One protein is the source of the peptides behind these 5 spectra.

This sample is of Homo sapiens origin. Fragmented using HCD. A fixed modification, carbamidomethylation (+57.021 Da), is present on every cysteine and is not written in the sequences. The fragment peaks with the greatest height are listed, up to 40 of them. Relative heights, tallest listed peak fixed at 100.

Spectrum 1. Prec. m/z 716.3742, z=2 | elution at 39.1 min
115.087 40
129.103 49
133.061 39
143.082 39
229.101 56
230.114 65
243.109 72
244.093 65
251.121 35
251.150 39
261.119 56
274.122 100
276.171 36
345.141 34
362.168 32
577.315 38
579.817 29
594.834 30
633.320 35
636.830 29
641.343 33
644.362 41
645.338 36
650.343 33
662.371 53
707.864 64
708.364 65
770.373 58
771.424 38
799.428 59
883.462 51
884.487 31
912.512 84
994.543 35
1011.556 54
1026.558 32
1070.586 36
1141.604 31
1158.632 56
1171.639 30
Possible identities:
1. AAMFKLHLGTTQN [very high, 99%]
Marked peaks: 115.087 = a2, 133.061 = y1, 143.082 = b2, 230.114 = internal TQ, 243.109 = y2-H2O, 244.093 = y2-NH3, 251.150 = internal LH, 261.119 = y2, 274.122 = b3, 276.171 = internal FK, 345.141 = y3-NH3, 362.168 = y3, 577.315 = b11-H2O^2, 579.817 = y10^2, 633.320 = y6, 636.830 = y11-NH3^2, 641.343 = b12-H2O^2, 644.362 = b6-H2O, 645.338 = y11^2, 650.343 = b12^2, 662.371 = b6, 707.864 = precursor-NH3^2, 708.364 = precursor-NH3^2 13C, 770.373 = y7, 799.428 = b7, 883.462 = y8, 912.512 = b8, 1011.556 = y9, 1070.586 = b10, 1141.604 = y10-NH3, 1158.632 = y10, 1171.639 = b11

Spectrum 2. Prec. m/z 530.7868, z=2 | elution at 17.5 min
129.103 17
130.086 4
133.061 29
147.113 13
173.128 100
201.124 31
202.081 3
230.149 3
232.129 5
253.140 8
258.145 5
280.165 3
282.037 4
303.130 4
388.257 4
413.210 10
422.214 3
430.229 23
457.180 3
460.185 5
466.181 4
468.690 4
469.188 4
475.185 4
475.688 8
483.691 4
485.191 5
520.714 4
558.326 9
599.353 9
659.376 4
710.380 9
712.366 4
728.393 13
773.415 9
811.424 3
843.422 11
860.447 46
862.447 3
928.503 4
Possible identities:
1. SLSNTKPTVN [very high, 99%]
Marked peaks: 133.061 = y1, 173.128 = a2, 201.124 = b2, 202.081 = internal SN, 230.149 = internal TK, 232.129 = y2, 303.130 = internal SNT, 422.214 = y8-NH3^2, 430.229 = y4, 558.326 = y5, 659.376 = y6, 710.380 = b7-H2O, 728.393 = b7, 773.415 = y7, 811.424 = b8-H2O, 843.422 = y8-NH3, 860.447 = y8, 928.503 = b9

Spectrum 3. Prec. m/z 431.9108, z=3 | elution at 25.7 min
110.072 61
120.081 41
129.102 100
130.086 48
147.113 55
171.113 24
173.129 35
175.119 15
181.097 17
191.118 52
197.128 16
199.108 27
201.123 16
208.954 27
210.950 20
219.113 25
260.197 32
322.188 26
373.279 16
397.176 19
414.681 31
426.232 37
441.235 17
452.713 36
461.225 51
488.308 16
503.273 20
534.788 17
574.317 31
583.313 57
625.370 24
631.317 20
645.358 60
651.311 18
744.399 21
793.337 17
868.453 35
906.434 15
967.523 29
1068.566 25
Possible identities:
1. KPTVNEHDLLK [very high, 99%]
Marked peaks: 110.072 = immonium H, 129.102 = y1-H2O, 130.086 = y1-NH3, 147.113 = y1, 171.113 = internal PT-CO, 173.129 = internal TV-CO, 181.097 = internal PT-H2O, 199.108 = internal PT, 201.123 = internal TV, 260.197 = y2, 373.279 = y3, 426.232 = precursor-NH3^3, 452.713 = b8-NH3^2, 461.225 = b8^2, 488.308 = y4, 534.788 = y9^2, 574.317 = b10^2, 583.313 = y10^2, 625.370 = y5, 868.453 = y7, 967.523 = y8, 1068.566 = y9

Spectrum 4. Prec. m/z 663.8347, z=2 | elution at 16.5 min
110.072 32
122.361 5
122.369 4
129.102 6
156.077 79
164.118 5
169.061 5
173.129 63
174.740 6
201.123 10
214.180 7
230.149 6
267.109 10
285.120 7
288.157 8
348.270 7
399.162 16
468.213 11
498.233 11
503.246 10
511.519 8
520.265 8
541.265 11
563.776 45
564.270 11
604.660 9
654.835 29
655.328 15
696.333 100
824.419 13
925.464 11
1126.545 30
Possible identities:
1. SLSNTKPTVNEH [very high, 99%]
Marked peaks: 110.072 = immonium H, 156.077 = y1, 173.129 = a2, 201.123 = b2, 230.149 = internal TK, 267.109 = y2-H2O, 285.120 = y2, 288.157 = b3, 399.162 = y3, 498.233 = y4, 503.246 = b5, 520.265 = y9^2, 541.265 = internal PTVNE, 563.776 = y10^2, 654.835 = precursor-H2O^2, 655.328 = precursor-NH3^2, 696.333 = y6, 824.419 = y7, 925.464 = y8, 1126.545 = y10

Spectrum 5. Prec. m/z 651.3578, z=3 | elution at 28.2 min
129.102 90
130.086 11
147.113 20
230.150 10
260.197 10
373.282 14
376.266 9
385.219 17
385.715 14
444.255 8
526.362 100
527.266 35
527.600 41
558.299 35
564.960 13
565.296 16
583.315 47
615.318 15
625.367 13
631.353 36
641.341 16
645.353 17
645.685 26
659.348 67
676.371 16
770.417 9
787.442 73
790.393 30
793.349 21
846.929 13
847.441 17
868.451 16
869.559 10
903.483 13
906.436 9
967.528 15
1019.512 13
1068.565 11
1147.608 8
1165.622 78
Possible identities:
1. RSLSNTKPTVNEHDLLK [very high, 99%]
Marked peaks: 129.102 = y1-H2O, 130.086 = y1-NH3, 147.113 = y1, 230.150 = internal TK, 260.197 = y2, 373.282 = y3, 385.219 = b7-H2O^2, 385.715 = b7-NH3^2, 444.255 = b4, 558.299 = b5, 583.315 = y10^2, 625.367 = y5, 631.353 = a6, 641.341 = b6-H2O, 645.353 = precursor-H2O^3, 645.685 = precursor-NH3^3, 659.348 = b6, 770.417 = b7-NH3, 787.442 = b7, 790.393 = b14^2, 846.929 = b15^2, 868.451 = y7, 903.483 = b16^2, 967.528 = y8, 1068.565 = y9, 1147.608 = y10-H2O, 1165.622 = y10

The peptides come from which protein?
Vacuolar protein sorting-associated protein 4B (VPS4B, O75351).

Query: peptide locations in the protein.
AAMFKLHLGTTQN (307-319), RSLSNTKPTVNEHDLLK (416-432), SLSNTKPTVN (417-426), SLSNTKPTVNEH (417-428), KPTVNEHDLLK (422-432).

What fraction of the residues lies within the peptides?
30 out of 444 residues (7%).